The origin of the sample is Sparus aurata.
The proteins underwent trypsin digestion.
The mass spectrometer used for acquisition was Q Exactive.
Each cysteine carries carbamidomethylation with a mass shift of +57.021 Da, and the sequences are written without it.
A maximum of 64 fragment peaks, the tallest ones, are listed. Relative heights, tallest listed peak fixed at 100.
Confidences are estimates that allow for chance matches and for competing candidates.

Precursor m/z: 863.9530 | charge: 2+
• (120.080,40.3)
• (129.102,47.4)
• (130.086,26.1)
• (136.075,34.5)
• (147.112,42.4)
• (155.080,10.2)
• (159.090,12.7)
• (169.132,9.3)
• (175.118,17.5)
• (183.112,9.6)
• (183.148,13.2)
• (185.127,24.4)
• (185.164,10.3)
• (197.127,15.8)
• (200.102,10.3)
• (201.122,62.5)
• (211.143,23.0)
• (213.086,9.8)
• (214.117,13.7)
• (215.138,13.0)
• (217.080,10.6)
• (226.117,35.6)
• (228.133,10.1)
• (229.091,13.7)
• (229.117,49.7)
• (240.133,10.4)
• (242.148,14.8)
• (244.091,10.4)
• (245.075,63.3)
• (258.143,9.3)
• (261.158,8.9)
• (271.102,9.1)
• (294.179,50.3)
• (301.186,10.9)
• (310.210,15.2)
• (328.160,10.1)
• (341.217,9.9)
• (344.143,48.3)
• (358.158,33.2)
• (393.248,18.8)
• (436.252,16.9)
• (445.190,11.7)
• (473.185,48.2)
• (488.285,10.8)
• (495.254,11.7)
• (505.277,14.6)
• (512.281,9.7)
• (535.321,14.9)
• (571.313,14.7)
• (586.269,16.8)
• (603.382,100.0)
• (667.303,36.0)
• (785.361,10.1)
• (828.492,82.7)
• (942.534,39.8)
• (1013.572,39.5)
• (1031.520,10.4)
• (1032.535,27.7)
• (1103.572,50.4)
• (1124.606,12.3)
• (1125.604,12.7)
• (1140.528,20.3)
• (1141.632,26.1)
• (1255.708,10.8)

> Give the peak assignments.
147.112 y1 +K; 294.179 y2 +F; 393.248 y3 +V; 603.382 y5 +PL; 828.492 y7 +PQ; 942.534 y8 +N; 1013.572 y9 +A; 1141.632 y10 +Q; 571.313 y10 2+; 229.117 b2 +DL; 344.143 b3 +D; 473.185 b4 +E; 586.269 b5 +L; 785.361 b7 +QA; 129.102 y1-H2O; 130.086 y1-NH3; 1124.606 y10-NH3; 201.122 a2; 445.190 a4; 183.148 internal PL-CO; 200.102 internal QA; 211.143 internal PL; 217.080 internal DE-CO; 226.117 internal PQ; 242.148 internal LQ; 245.075 internal DE; 310.210 internal PLV; 358.158 internal LDE; 436.252 internal PQPL; 535.321 internal PQPLV; 120.080 immonium F; 1125.604 y10-NH3 isotope

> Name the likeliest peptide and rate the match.
DLDELQANPQPLVFK
ID confidence: 99%
Next best: n/a

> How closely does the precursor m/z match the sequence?
Since the calculated m/z is 863.9542, the error works out to -1.3 ppm.

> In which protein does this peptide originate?
peptidylprolyl isomerase (AIP, A0A671X2U0), residues 138 to 152.